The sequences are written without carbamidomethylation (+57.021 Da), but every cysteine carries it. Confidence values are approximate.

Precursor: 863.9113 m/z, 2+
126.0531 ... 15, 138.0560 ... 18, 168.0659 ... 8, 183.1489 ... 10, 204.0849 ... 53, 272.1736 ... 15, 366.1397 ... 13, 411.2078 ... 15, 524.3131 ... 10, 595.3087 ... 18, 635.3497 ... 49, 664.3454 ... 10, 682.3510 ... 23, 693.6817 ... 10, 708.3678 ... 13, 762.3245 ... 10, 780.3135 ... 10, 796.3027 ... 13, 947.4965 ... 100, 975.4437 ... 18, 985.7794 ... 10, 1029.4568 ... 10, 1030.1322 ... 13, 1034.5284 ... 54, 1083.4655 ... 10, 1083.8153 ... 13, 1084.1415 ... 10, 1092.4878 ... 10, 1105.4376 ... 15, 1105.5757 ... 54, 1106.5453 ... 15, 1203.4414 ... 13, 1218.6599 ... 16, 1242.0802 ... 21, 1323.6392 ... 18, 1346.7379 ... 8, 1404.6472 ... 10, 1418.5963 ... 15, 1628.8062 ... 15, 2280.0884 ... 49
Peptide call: VNS[Phospho]QLASPSQPYSLR (very likely)
Modified residues: phosphorylation on S3; Elemental formula: C71H116N21O27P; Theoretical neutral mass: 1725.8087 Da; Explained intensity: 44%; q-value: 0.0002; Stretches of unproven order: V1-Q4, P8-Q10, P11-R15
Identified fragments: 947.4965 [y8], 1105.5757 [y10], 1034.5284 [y9], 635.3497 [y5], 682.3510 [b7-98], 595.3087 [b6-98], 1218.6599 [y11], 708.3678 [y13-98^2+], 780.3135 [b7], 762.3245 [b7-18], 1092.4878 [b10]

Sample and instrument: In terms of species, the sample is from Arabidopsis thaliana. Digestion of the proteins employed trypsin. Note that the instrument was TripleTOF 5600.